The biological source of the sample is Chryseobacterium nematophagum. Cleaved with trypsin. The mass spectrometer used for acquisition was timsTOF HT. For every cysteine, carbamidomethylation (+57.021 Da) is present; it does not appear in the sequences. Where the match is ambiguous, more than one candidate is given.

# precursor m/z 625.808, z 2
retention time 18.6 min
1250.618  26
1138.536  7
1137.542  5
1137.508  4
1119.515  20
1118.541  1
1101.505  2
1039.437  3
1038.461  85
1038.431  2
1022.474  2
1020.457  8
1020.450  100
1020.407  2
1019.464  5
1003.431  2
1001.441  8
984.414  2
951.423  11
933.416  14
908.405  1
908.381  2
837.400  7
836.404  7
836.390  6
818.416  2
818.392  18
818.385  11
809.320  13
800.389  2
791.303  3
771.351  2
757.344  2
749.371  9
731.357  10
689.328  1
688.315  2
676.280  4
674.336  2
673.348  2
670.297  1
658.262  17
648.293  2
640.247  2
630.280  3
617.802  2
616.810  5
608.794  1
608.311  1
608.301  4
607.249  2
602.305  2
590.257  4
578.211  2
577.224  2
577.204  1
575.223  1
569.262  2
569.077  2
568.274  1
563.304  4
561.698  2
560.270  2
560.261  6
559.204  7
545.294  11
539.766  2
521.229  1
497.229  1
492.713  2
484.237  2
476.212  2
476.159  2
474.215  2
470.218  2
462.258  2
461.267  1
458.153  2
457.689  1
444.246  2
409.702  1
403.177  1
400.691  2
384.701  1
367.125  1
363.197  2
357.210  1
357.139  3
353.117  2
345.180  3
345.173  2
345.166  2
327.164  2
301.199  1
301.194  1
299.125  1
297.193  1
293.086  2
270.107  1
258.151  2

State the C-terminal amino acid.
K (lysine).

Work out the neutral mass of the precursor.
Applying (m/z − 1.00728) × 2 yields 1249.601 Da.

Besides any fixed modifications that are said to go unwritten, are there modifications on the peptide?
Yes (deamidation on N10).

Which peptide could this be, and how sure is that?
IVSDSGETVN[Deamidated]TK
Conf.: strong, 90%

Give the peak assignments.
345.18 (y3-18) | 409.70 (y8-18(2+)) | 444.25 (y4-18) | 462.26 (y4) | 476.21 (y9(2+)) | 484.24 (b5-18) | 545.29 (y5-18) | 560.26 (y11-18(2+)) | 563.30 (y5) | 569.26 (y11(2+)) | 616.81 (p-18(2+)) | 670.30 (b7-18) | 674.34 (y6-18) | 688.32 (b7) | 731.36 (y7-18) | 749.37 (y7) | 771.35 (b8-18) | 818.39 (y8-18) | 836.40 (y8) | 933.42 (y9-18) | 951.42 (y9) | 1020.45 (y10-18) | 1038.46 (y10) | 1119.52 (y11-18) | 1137.54 (y11) | 1138.54 (y11 isotope) | 1250.62 (p)

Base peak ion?
The signal at m/z 1020.450 is annotated y10-18: the last 10 residues (SDSGETVNTK), charge 1+ after loss of water.

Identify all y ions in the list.
y4, y5, y7, y8, y9, y10 and y11.

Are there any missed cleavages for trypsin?
Missed cleavages: none.